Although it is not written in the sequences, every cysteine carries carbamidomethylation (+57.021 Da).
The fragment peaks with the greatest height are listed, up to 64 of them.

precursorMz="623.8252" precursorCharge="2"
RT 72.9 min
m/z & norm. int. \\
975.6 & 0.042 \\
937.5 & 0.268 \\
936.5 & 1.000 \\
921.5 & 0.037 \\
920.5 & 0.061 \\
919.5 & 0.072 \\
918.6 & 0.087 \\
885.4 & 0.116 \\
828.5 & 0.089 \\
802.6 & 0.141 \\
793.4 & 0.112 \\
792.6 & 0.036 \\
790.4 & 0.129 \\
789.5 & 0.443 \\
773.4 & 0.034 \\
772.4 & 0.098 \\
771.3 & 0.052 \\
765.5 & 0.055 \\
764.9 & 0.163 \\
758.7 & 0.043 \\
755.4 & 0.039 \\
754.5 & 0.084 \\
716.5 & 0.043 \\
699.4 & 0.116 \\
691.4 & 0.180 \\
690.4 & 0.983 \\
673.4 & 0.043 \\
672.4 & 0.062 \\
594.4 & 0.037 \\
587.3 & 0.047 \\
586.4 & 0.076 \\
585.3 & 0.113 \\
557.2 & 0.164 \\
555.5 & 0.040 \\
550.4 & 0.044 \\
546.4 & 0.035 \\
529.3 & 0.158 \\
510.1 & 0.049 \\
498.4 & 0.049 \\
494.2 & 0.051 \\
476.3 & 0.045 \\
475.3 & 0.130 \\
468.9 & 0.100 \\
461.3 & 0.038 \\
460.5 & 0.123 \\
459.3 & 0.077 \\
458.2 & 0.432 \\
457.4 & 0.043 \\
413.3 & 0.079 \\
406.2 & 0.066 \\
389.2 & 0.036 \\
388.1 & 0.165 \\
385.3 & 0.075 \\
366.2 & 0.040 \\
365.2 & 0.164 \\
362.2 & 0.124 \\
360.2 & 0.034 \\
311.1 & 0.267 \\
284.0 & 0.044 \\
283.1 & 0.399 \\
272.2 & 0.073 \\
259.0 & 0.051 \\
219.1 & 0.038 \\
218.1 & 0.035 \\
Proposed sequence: FYFVSQINTK
Match probability: 0.99
Mods: none; Theoretical neutral mass: 1245.6394 Da; Precursor error: -2.8 ppm; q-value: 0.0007; Protein: Methionine--tRNA ligase (metG, Q600P5); Precursor neutral mass: 1245.636 Da
Matched peaks: 283.1: a2 | 311.1: b2 | 362.2: y3 | 458.2: b3 | 459.3: b3 iso1 | 468.9: y8(2+) | 475.3: y4 | 476.3: y4 iso1 | 529.3: a4 | 550.4: y9(2+) | 557.2: b4 | 585.3: y5-18 | 672.4: y6-18 | 690.4: y6 | 691.4: y6 iso1 | 754.5: b6-18 | 772.4: b6 or y7-17 | 789.5: y7 | 790.4: y7 iso1 | 885.4: b7 | 936.5: y8 | 937.5: y8 iso1

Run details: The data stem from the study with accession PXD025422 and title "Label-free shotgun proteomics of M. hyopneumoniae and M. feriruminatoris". The study's record names Mesomycoplasma hyopneumoniae 232 and Mycoplasma feriruminatoris. The sample: strain: 232; material: cells; medium: Hayflick medium without glucose with 0.5% sodium pyruvate; time: 48 h growth. The digesting enzyme was trypsin. The fragmentation method was CID, and the measurements were made on LTQ Orbitrap Velos. Expect fragment mass errors of up to 0.5 m/z.